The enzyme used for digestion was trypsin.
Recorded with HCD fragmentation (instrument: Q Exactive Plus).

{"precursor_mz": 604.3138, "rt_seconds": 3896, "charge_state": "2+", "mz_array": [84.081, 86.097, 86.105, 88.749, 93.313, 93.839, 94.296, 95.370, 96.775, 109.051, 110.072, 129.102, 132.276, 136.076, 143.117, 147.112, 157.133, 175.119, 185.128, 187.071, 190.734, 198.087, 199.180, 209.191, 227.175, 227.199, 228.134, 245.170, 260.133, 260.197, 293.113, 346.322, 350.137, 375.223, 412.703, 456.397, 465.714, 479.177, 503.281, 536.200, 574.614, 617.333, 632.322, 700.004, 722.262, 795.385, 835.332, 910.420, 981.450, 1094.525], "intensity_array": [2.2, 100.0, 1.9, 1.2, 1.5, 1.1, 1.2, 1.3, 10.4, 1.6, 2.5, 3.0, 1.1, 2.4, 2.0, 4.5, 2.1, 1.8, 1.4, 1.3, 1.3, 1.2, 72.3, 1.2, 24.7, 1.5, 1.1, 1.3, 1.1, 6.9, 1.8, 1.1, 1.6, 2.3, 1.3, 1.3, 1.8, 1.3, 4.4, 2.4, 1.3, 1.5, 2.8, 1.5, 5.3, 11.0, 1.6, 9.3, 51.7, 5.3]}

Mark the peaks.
[(84.081, "imm(K-NH3)"), (86.097, "imm(L/I)"), (129.102, "y1-H2O+"), (136.076, "imm(Y)"), (147.112, "y1+"), (157.133, "internal IA-CO"), (185.128, "internal IA"), (187.071, "internal AD"), (199.180, "a2+"), (227.175, "b2+"), (260.197, "y2+"), (293.113, "internal YE"), (350.137, "internal ADY"), (375.223, "y3+"), (479.177, "internal ADYE"), (503.281, "y4+"), (536.200, "internal DYEQ"), (632.322, "y5+"), (795.385, "y6+"), (910.420, "y7+"), (981.450, "y8+"), (1094.525, "y9+")]

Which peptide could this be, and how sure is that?
1. IIADYEQDLK (99%)

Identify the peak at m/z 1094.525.
m/z 1094.525: y9+, the last 9 residues (IADYEQDLK), charge 1+.

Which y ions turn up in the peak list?
y1, y2, y3, y4, y5, y6, y7, y8 and y9.

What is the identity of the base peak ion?
For m/z 86.097, the assignment is imm(L/I): the immonium ion of leucine or isoleucine.

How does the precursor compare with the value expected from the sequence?
Calculated m/z 604.3139 implies an error of -0.1 ppm.